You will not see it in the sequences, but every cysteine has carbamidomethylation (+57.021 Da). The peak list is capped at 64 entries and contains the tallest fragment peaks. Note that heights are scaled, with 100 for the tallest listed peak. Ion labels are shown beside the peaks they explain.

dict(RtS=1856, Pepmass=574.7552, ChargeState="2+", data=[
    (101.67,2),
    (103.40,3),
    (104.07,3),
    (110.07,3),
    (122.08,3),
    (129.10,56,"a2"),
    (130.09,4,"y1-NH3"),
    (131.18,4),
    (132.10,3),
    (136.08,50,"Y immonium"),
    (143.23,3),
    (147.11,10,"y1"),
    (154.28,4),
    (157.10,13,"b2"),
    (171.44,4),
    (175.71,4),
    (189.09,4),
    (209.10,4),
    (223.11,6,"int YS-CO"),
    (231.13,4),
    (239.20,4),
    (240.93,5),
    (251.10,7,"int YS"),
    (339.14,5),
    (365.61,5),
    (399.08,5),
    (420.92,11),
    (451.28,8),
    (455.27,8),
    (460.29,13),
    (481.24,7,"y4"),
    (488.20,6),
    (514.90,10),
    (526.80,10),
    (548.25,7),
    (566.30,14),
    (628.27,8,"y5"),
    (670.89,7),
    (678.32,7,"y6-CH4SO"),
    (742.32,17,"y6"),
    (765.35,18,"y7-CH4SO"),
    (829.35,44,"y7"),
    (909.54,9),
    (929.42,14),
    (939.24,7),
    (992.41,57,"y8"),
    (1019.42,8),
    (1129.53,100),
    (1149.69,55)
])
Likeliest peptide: GVYSNM(+15.99)GNYK
Est. probability: 0.99
Molecular formula: C49H73N13O17S; Calculated mass: 1147.4968 Da; Explained intensity: 46%; Bond coverage: 6 of 9; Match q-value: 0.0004; Species: Homo sapiens; Measured neutral mass: 1147.496 Da

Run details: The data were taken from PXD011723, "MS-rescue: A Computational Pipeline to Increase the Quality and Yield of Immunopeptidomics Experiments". The sample was prepared from Homo sapiens. Sample conditions: strain: Jurkat; material: cells; health: T-cell acute lymphoblastic leukemia; treatment: lysis with sodium deoxycholate; dose: 0.25% (w/v); extract: HLA class I immunoprecipitation (W6/32); fraction: pooled even fractions. Enzyme field: none; sample not digested. Data were collected on Orbitrap Fusion Lumos.